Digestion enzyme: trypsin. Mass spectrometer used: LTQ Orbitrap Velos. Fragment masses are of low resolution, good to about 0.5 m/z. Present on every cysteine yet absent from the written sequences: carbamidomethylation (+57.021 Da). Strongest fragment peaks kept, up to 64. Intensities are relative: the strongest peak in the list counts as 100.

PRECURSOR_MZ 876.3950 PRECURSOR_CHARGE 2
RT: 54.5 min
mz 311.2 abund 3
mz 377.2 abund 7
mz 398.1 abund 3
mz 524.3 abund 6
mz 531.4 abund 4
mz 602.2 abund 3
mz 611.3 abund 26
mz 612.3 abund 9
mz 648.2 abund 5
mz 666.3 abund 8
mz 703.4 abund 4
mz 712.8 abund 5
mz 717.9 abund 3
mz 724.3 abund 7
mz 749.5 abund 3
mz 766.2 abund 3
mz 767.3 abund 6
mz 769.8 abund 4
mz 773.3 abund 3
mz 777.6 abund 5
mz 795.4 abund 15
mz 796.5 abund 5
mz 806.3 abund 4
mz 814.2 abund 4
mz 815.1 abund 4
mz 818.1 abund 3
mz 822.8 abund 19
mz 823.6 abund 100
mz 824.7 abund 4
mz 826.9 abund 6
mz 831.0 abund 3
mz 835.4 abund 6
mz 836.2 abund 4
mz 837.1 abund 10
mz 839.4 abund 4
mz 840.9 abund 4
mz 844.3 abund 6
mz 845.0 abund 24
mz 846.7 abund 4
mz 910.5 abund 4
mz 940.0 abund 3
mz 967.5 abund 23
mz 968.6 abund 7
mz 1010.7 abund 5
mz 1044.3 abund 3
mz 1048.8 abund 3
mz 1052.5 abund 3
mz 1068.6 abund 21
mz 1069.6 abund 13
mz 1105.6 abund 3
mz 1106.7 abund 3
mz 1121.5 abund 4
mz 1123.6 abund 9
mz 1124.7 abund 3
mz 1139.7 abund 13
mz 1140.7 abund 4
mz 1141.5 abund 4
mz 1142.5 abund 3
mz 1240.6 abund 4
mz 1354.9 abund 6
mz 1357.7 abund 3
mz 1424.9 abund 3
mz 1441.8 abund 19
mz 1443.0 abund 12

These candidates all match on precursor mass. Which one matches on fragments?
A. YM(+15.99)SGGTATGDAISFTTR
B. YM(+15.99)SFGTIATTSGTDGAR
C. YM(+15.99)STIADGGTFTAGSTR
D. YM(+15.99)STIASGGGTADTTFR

The answer is YM(+15.99)SGGTATGDAISFTTR, option A.

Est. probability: 99%
Peak assignments:
377.2  y3+
524.3  y4+
611.3  y5+
724.3  y6+
795.4  y7+
910.5  y8+
967.5  y9+
1068.6  y10+
1139.7  y11+
1240.6  y12+
1441.8  y15+
311.2  b2+
398.1  b3+
666.3  b7-H2O+
767.3  b8-H2O+
1123.6  b12-H2O+
1357.7  b14-H2O+
612.3  y5+ 13C
796.5  y7+ 13C
968.6  y9+ 13C
1069.6  y10+ 13C
1124.7  b12-H2O+ 13C
1140.7  y11+ 13C
1443.0  y15+ 13C